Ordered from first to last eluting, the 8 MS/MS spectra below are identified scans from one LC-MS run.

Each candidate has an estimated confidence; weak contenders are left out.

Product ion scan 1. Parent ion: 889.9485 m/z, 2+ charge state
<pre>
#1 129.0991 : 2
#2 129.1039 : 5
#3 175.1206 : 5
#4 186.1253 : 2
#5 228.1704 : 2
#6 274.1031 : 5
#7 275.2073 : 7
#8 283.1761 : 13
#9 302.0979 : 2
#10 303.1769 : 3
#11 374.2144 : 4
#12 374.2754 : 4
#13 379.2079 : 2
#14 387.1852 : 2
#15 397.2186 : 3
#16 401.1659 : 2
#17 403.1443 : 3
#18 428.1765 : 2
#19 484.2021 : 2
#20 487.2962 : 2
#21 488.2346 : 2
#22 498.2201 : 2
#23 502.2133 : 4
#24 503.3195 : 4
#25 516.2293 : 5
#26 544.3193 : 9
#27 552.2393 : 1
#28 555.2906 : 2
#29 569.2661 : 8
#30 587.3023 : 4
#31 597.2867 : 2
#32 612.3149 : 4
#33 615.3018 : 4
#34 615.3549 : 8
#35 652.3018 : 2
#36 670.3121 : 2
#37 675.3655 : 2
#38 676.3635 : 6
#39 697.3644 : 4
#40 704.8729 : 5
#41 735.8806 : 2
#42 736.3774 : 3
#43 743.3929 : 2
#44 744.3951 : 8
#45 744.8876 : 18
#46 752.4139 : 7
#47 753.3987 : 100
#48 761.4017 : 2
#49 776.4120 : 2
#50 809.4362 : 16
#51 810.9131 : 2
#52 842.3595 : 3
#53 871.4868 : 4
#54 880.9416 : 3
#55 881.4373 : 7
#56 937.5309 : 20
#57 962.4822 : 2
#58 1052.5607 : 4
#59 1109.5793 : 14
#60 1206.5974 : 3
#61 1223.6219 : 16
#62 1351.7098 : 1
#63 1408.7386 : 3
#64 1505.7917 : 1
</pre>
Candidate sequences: {"TGDPGKNGDKGHAGLAGAR": "confident, 99%"}
Chemical formula: C72H119N27O26
Precursor error: +0.3 ppm
Order taken from the database: T1-G2, G17-A18
Fragment ions: 175.1206 y1+, 303.1769 y3+, 374.2144 y4+, 487.2962 y5+, 544.3193 y6+, 615.3549 y7+, 752.4139 y8+, 809.4362 y9+, 937.5309 y10+, 1052.5607 y11+, 1109.5793 y12+, 555.2906 y12++, 1223.6219 y13+, 612.3149 y13++, 1351.7098 y14+, 676.3635 y14++, 1408.7386 y15+, 704.8729 y15++, 1505.7917 y16+, 753.3987 y16++, 810.9131 y17++, 274.1031 b3+, 428.1765 b5+, 670.3121 b7+, 842.3595 b9+, 1206.5974 y13-NH3+, 744.3951 y16-H2O++, 744.8876 y16-NH3++, 652.3018 b7-H2O+, 880.9416 parent-H2O++, 881.4373 parent-NH3++, 186.1253 int. GK, 283.1761 int. PGK, 379.2079 int. HAGL, 397.2186 int. PGKN, 569.2661 int. PGKNGD

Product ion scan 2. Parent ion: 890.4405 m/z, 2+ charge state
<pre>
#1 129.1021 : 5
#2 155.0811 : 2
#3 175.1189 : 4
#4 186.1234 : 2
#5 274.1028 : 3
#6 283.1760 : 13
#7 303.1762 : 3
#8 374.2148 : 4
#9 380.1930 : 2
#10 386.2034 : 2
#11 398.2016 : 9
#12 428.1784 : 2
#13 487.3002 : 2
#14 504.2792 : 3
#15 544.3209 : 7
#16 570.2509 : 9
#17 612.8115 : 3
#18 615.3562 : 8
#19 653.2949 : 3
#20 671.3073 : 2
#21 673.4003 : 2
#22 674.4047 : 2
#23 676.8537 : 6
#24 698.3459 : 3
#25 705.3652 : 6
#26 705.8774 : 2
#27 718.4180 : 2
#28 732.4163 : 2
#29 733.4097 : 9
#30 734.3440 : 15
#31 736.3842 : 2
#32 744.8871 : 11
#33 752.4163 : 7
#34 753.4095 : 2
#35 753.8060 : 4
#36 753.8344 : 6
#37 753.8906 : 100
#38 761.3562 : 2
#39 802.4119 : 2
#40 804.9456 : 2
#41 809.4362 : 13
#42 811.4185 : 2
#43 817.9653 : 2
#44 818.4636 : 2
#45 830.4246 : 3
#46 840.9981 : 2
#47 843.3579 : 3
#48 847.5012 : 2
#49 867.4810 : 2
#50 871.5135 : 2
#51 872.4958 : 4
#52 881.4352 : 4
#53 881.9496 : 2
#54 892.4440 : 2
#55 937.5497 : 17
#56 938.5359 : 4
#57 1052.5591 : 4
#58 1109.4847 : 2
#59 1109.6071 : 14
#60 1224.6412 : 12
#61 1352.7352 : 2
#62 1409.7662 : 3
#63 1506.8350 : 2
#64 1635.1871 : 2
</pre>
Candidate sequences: {"TGDPGKN[+0.9840]GDKGHAGLAGAR": "confident, 99%"}
Chemical formula: C72H118N26O27
Precursor error: +0.3 ppm
Order taken from the database: T1-D3, G17-A18
Fragment ions: 175.1189 y1+, 303.1762 y3+, 374.2148 y4+, 487.3002 y5+, 544.3209 y6+, 615.3562 y7+, 752.4163 y8+, 809.4362 y9+, 1052.5591 y11+, 612.8115 y13++, 676.8537 y14++, 705.3652 y15++, 753.8906 y16++, 274.1028 b3+, 428.1784 b5+, 671.3073 b7+, 843.3579 b9+, 744.8871 y16-H2O++, 802.4119 y17-H2O++, 653.2949 b7-H2O+, 881.4352 parent-H2O++, 155.0811 int. PG, 186.1234 int. GK, 283.1760 int. PGK, 398.2016 int. DPGK, 570.2509 int. PGKN[+0.9840]GD

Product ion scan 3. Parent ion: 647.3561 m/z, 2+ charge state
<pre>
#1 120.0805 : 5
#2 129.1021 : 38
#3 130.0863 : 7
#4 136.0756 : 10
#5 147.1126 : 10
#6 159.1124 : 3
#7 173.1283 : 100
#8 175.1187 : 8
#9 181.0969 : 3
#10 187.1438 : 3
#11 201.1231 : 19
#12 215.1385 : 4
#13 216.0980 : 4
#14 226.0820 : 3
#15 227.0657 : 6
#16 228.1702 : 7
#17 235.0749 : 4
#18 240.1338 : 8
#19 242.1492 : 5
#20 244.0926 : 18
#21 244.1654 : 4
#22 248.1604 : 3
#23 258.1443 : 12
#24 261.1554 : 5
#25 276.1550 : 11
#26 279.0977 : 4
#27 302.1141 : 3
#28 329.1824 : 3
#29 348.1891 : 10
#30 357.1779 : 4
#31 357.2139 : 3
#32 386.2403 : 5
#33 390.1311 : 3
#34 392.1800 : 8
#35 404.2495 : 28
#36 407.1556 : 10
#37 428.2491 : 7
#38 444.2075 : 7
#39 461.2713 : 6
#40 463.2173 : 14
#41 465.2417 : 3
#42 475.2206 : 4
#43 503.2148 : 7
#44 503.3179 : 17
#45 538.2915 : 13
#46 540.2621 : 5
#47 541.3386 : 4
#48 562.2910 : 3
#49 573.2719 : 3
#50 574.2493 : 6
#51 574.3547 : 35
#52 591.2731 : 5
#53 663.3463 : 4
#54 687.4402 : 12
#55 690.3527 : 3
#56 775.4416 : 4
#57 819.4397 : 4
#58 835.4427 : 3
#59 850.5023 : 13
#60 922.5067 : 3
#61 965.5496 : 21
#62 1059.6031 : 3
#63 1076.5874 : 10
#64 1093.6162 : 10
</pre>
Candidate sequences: {"SLQDYIAVKEK": "confident, 99%"}
Chemical formula: C58H96N14O19
Precursor error: +0.0 ppm
Order taken from the database: S1-L2
Fragment ions: 147.1126 y1+, 276.1550 y2+, 404.2495 y3+, 503.3179 y4+, 574.3547 y5+, 687.4402 y6+, 850.5023 y7+, 201.1231 b2+, 329.1824 b3+, 444.2075 b4+, 129.1021 y1-H2O+, 130.0863 y1-NH3+, 258.1443 y2-H2O+, 386.2403 y3-H2O+, 538.2915 y9-H2O++, 173.1283 a2+, 216.0980 int. QD-CO, 228.1702 int. VK, 242.1492 int. LQ, 244.0926 int. QD, 279.0977 int. DY, 348.1891 int. YIA, 357.1779 int. LQD, 357.2139 int. VKE, 392.1800 int. DYI, 407.1556 int. QDY, 428.2491 int. AVKE, 463.2173 int. DYIA, 136.0756 immonium Y

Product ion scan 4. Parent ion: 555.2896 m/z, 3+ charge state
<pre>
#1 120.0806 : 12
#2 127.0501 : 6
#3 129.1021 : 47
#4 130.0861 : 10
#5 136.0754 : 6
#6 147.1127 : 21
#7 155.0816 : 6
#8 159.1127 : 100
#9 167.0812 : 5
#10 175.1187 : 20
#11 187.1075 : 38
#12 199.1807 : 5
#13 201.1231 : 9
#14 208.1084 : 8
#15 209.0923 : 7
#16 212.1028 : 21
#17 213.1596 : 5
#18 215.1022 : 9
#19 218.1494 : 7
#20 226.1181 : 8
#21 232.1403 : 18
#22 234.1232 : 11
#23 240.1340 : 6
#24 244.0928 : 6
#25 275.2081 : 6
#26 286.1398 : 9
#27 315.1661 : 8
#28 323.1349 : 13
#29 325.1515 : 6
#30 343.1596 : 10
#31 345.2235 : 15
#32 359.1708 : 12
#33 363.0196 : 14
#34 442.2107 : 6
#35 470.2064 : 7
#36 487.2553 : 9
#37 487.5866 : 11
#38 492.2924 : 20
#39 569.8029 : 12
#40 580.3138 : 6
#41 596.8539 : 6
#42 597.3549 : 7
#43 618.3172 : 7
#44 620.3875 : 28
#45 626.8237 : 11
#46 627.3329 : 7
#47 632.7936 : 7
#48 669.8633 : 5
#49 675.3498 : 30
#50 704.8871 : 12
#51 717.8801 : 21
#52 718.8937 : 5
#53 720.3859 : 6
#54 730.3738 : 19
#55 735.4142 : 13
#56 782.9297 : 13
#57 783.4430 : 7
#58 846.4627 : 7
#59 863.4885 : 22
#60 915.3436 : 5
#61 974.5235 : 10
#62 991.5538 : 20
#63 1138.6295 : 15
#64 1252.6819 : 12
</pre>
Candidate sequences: {"SVQPNFQQDKFLGR": "confident, 99%"}
Chemical formula: C74H114N22O22
Precursor error: -0.5 ppm
Order taken from the database: S1-V2, F6-Q8
Fragment ions: 175.1187 y1+, 232.1403 y2+, 345.2235 y3+, 492.2924 y4+, 620.3875 y5+, 735.4142 y6+, 569.8029 y9++, 626.8237 y10++, 675.3498 y11++, 187.1075 b2+, 315.1661 b3+, 618.3172 y10-NH3++, 730.3738 y12-H2O++, 159.1127 a2+, 212.1028 int. PN, 226.1181 int. QP, 244.0928 int. QD, 359.1708 int. PNF, 120.0806 immonium F

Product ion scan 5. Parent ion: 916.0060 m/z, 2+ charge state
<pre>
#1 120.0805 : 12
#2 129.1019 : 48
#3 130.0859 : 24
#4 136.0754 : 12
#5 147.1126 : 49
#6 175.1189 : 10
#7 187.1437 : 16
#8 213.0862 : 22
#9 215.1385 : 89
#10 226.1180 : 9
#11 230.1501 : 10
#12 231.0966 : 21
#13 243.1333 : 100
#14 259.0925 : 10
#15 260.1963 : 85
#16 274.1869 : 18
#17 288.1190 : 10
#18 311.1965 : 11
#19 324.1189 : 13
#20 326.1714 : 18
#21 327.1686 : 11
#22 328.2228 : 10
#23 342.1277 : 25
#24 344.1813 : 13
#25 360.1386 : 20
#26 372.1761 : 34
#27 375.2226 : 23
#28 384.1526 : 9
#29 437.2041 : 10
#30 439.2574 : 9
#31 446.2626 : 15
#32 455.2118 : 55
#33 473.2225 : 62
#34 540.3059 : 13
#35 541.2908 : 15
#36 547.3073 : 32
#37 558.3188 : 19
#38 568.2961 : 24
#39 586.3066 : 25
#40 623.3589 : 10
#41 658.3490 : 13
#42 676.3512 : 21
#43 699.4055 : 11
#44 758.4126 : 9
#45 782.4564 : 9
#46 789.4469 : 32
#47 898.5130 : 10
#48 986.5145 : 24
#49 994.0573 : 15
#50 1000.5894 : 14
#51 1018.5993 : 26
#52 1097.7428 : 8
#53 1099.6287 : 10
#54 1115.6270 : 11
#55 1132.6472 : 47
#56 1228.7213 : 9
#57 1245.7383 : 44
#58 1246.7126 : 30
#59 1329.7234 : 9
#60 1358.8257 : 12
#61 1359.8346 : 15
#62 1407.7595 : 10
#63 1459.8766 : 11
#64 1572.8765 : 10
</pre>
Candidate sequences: {"LEETLLNTKLETADLK": "confident, 99%"}
Chemical formula: C80H139N19O29
Precursor error: -0.6 ppm
Order taken from the database: L1-E2, L6-L10
Fragment ions: 147.1126 y1+, 260.1963 y2+, 375.2226 y3+, 446.2626 y4+, 547.3073 y5+, 676.3512 y6+, 623.3589 y11++, 243.1333 b2+, 372.1761 b3+, 473.2225 b4+, 586.3066 b5+, 129.1019 y1-H2O+, 130.0859 y1-NH3+, 455.2118 b4-H2O+, 568.2961 b5-H2O+, 215.1385 a2+, 344.1813 a3+, 213.0862 int. ET-H2O, 230.1501 int. TK, 231.0966 int. ET, 259.0925 int. EE, 288.1190 int. TAD, 328.2228 int. TLL, 342.1277 int. EET-H2O, 360.1386 int. EET

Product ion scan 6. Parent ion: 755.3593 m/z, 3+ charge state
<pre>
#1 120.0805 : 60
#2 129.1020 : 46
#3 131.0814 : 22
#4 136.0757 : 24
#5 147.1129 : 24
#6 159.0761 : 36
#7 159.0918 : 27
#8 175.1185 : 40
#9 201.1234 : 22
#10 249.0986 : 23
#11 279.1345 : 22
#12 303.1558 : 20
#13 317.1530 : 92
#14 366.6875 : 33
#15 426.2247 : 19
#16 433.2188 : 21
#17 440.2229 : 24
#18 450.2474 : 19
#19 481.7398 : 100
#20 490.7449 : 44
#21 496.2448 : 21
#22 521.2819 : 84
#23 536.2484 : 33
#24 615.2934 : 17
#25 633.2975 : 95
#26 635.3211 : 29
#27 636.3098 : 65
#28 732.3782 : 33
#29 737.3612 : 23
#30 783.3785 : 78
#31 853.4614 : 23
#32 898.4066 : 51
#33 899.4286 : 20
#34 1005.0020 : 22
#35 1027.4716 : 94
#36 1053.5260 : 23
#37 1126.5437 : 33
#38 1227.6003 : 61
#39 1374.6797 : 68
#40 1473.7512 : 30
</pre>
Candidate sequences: {"ASPPAETHVFTVEDFDAFQR": "probable, 90%"}
Chemical formula: C102H146N26O33
Precursor error: +0.7 ppm
Order taken from the database: A1-S2, P3-H8, V9-E13, F18-Q19
Fragment ions: 175.1185 y1+, 450.2474 y3+, 521.2819 y4+, 636.3098 y5+, 783.3785 y6+, 898.4066 y7+, 737.3612 y12++, 159.0761 b2+, 433.2188 y3-NH3+, 131.0814 a2+, 536.2484 int. PAETH, 633.2975 int. PPAETH, 120.0805 immonium F

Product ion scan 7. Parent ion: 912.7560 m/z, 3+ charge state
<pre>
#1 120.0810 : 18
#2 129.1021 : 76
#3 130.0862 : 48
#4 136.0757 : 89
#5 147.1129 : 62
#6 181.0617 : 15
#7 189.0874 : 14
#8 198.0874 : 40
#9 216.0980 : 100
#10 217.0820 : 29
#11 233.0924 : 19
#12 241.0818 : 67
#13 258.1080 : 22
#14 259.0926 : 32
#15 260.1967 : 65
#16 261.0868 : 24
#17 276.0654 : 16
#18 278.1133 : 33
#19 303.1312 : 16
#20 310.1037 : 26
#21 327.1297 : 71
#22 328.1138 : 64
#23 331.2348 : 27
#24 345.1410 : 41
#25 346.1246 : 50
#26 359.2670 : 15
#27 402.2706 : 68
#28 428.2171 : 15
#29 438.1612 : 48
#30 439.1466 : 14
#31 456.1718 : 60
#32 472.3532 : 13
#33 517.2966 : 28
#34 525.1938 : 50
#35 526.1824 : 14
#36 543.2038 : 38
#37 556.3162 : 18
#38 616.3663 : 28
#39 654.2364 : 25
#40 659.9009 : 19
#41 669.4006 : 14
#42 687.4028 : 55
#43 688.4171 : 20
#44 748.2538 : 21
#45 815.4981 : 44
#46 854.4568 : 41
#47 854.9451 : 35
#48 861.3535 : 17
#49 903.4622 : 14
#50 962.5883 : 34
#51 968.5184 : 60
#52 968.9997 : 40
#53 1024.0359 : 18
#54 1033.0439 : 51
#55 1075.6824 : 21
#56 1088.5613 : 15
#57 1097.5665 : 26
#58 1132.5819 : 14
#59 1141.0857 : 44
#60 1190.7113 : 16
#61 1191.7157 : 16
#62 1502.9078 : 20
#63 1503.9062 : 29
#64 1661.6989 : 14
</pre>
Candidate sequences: {"[-17.0265]-QESQSEEIDC[+57.0215]NDKDLFKAVDAALK": "confident, 99%"}
Chemical formula: C115H182N30O45S
Precursor error: -4.9 ppm
Order taken from the database: Q1-E2, E6-F16
Fragment ions: 147.1129 y1+, 260.1967 y2+, 331.2348 y3+, 402.2706 y4+, 517.2966 y5+, 616.3663 y6+, 687.4028 y7+, 815.4981 y8+, 241.0818 b2+, 328.1138 b3+, 456.1718 b4+, 543.2038 b5+, 129.1021 y1-H2O+, 130.0862 y1-NH3+, 310.1037 b3-H2O+, 438.1612 b4-H2O+, 439.1466 b4-NH3+, 525.1938 b5-H2O+, 526.1824 b5-NH3+, 654.2364 b6-H2O+, 189.0874 int. ES-CO, 198.0874 int. SQ-H2O, 216.0980 int. SQ, 217.0820 int. ES, 258.1080 int. DAA, 259.0926 int. EE, 276.0654 int. DC[+57.0215], 303.1312 int. SQS, 327.1297 int. ESQ-H2O, 345.1410 int. ESQ, 346.1246 int. SEE, 120.0810 immonium F

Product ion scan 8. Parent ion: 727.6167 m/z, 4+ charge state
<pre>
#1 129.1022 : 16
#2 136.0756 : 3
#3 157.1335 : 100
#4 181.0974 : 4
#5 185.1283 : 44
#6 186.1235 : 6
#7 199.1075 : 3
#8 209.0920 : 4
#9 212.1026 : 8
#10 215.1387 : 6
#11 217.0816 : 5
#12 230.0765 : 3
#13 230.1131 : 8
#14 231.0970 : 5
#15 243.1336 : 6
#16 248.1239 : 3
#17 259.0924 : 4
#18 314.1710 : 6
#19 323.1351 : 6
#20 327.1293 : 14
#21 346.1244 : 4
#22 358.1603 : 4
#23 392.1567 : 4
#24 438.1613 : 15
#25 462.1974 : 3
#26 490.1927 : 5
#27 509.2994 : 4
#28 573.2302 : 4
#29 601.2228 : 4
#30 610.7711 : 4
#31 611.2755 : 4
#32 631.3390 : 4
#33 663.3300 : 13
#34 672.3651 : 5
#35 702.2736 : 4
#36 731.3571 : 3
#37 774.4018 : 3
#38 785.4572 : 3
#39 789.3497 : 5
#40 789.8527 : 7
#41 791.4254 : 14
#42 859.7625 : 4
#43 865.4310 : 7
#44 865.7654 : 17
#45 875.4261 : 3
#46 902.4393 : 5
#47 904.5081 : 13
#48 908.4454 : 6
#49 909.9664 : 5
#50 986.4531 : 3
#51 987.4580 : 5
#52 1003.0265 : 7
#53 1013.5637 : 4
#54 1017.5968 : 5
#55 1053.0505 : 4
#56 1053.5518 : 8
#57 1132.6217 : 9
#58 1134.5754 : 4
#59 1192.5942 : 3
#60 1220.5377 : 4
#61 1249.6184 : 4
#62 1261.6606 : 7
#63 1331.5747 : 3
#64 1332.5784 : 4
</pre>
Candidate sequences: {"AIEPNDYTGKVSEEIEDIIKKGETQT": "probable, 90%"}
Chemical formula: C125H203N31O48
Precursor error: -0.7 ppm
Order taken from the database: A1-I2, P4-D6, T8-K10, V11-I15, K21-T24, Q25-T26
Fragment ions: 248.1239 y2+, 663.3300 y6+, 791.4254 y7+, 904.5081 y8+, 1017.5968 y9+, 509.2994 y9++, 1132.6217 y10+, 1261.6606 y11+, 631.3390 y11++, 909.9664 y16++, 1053.0505 y19++, 1134.5754 y20++, 865.4310 y23+++, 908.4454 y24+++, 185.1283 b2+, 314.1710 b3+, 230.1131 y2-H2O+, 231.0970 y2-NH3+, 774.4018 y7-NH3+, 157.1335 a2+, 186.1235 int. GK, 212.1026 int. PN, 215.1387 int. IE-CO, 217.0816 int. SE, 230.0765 int. ND, 243.1336 int. IE, 259.0924 int. EE, 327.1293 int. PND, 346.1244 int. SEE, 358.1603 int. IED, 490.1927 int. PNDY, 136.0756 immonium Y, 865.7654 y23+++ isotope, 1053.5518 y19++ isotope

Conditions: Taxon: Homo sapiens. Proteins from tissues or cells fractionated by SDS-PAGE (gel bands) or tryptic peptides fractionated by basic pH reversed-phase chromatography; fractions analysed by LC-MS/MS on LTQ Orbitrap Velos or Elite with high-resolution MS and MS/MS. Fragmentation type: HCD.